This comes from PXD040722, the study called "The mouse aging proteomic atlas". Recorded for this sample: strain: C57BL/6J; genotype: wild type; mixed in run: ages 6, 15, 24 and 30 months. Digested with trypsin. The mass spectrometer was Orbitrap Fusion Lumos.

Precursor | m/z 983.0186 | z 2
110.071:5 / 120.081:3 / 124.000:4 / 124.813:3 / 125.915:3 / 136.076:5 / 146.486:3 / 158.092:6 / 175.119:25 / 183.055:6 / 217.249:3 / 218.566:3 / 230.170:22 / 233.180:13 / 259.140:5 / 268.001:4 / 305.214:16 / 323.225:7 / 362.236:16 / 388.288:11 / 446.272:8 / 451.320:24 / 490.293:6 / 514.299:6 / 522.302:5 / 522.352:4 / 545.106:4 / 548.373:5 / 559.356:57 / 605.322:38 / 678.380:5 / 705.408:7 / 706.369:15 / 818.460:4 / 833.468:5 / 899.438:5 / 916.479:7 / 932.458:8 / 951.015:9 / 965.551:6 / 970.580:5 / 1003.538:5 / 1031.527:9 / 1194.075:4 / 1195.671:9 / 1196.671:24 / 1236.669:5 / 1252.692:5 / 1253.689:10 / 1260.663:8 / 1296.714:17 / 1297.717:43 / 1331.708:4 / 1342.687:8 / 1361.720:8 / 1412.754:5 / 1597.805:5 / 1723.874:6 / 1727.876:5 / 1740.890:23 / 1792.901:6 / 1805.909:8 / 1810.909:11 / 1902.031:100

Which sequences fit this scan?
(+304.21)-GQDTPEVLM(+15.99)DIGLTR (confidence 99%)

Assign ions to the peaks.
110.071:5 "unassigned" / 120.081:3 "unassigned" / 124.000:4 "unassigned" / 124.813:3 "unassigned" / 125.915:3 "unassigned" / 136.076:5 "unassigned" / 146.486:3 "unassigned" / 158.092:6 "y1-17" / 175.119:25 "y1" / 183.055:6 "unassigned" / 217.249:3 "unassigned" / 218.566:3 "unassigned" / 230.170:22 "unassigned" / 233.180:13 "unassigned" / 259.140:5 "y2-17" / 268.001:4 "unassigned" / 305.214:16 "intact tag" / 323.225:7 "unassigned" / 362.236:16 "b1" / 388.288:11 "unassigned" / 446.272:8 "y4" / 451.320:24 "unassigned" / 490.293:6 "b2" / 514.299:6 "unassigned" / 522.302:5 "unassigned" / 522.352:4 "unassigned" / 545.106:4 "unassigned" / 548.373:5 "unassigned" / 559.356:57 "y5" / 605.322:38 "b3" / 678.380:5 "unassigned" / 705.408:7 "unassigned" / 706.369:15 "b4" / 818.460:4 "unassigned" / 833.468:5 "unassigned" / 899.438:5 "unassigned" / 916.479:7 "unassigned" / 932.458:8 "b6" / 951.015:9 "prec-64^2" / 965.551:6 "unassigned" / 970.580:5 "unassigned" / 1003.538:5 "a7" / 1031.527:9 "b7" / 1194.075:4 "unassigned" / 1195.671:9 "y11-64" / 1196.671:24 "unassigned" / 1236.669:5 "unassigned" / 1252.692:5 "unassigned" / 1253.689:10 "unassigned" / 1260.663:8 "unassigned" / 1296.714:17 "y12-64" / 1297.717:43 "unassigned" / 1331.708:4 "unassigned" / 1342.687:8 "b10-64" / 1361.720:8 "unassigned" / 1412.754:5 "unassigned" / 1597.805:5 "unassigned" / 1723.874:6 "unassigned" / 1727.876:5 "unassigned" / 1740.890:23 "unassigned" / 1792.901:6 "unassigned" / 1805.909:8 "unassigned" / 1810.909:11 "unassigned" / 1902.031:100 "unassigned"

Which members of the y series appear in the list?
y1, y4 and y5.

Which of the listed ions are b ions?
b1, b2, b3, b4, b6 and b7.